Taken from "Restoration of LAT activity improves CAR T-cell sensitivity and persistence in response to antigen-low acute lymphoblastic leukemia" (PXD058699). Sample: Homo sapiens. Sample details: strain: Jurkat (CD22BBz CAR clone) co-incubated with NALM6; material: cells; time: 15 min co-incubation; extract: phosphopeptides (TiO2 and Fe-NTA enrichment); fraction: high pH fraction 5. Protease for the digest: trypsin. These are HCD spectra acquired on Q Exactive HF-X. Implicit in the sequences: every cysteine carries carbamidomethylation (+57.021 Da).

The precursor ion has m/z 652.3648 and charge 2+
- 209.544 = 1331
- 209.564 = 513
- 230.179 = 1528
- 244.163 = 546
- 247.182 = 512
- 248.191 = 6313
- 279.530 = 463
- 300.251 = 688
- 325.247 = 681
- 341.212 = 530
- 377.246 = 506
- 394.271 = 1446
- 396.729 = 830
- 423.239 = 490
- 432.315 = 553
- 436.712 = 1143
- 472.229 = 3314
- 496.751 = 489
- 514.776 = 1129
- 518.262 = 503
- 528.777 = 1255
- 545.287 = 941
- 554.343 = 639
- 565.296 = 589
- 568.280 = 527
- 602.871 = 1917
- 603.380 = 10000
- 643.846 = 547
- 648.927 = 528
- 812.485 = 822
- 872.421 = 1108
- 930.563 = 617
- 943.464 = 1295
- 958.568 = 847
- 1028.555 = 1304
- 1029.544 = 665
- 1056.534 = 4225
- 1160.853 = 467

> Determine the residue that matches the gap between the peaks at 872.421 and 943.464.
The match is alanine (A): gap 71.043, residue mass 71.037.

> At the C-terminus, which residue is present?
Lysine, K.

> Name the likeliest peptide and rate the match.
R(+6.02)R(+6.02)S(+79.97)PPADAIPK(+4.03) (confidence 0.99)

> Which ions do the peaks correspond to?
y2-H2O at 230.179 | y2 at 248.191 | b2 at 325.247 | b3-H3PO4 at 394.271 | b8-H3PO4++ at 423.239 | y4 at 432.315 | b7++ at 436.712 | b8++ at 472.229 | b9++ at 528.777 | internal PPADAI at 565.296 | parent-H3PO4++ at 603.380 | parent-NH3++ at 643.846 | y8 at 812.485 | b7 at 872.421 | b8 at 943.464 | b9-H3PO4 at 958.568 | b9 at 1056.534

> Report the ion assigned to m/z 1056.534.
mz=1056.534; ion=b9; description=the first 9 residues (RRSPPADAI), charge 1+

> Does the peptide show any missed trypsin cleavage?
There are none.

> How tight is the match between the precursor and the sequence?
With a calculated m/z of 652.3648, the error comes to 0.0 ppm.

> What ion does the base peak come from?
The peak at m/z 603.380 comes from parent-H3PO4++, that is, the whole peptide after loss of phosphoric acid.